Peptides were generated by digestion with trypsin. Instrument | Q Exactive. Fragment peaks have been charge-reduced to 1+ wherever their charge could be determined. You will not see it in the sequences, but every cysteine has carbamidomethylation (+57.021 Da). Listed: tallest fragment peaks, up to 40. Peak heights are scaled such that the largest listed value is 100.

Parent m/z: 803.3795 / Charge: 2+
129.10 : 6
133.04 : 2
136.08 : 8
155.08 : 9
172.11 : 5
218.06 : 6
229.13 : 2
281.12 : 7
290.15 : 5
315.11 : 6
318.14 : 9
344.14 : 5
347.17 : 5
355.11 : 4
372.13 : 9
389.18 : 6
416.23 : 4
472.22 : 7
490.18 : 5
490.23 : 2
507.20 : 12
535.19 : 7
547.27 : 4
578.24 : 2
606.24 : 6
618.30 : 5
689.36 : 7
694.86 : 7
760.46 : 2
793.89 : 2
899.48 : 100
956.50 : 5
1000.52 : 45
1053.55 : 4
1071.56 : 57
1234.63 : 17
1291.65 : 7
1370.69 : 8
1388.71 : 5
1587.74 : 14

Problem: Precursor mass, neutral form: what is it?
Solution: First m/z − 1.00728, then × 2: 1604.744 Da.

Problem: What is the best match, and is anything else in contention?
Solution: CGPGYATPIAAMSGPR
Match probability: 99%

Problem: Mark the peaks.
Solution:
a1	133.04
immonium Y	136.08
internal GP	155.08
b2	218.06
b3	315.11
internal PGY	318.14
a4	344.14
b4	372.13
internal PGYA	389.18
y4	416.23
internal PGYAT	490.23
a5	507.20
b5	535.19
y5	547.27
a6	578.24
b6	606.24
y6	618.30
y14++	694.86
y9	899.48
y10	1000.52
y11-H2O	1053.55
y11	1071.56
y12	1234.63
y13	1291.65
y14-H2O	1370.69
y14	1388.71

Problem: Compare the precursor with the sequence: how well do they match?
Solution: +0.3 ppm, based on a calculated m/z of 803.3792.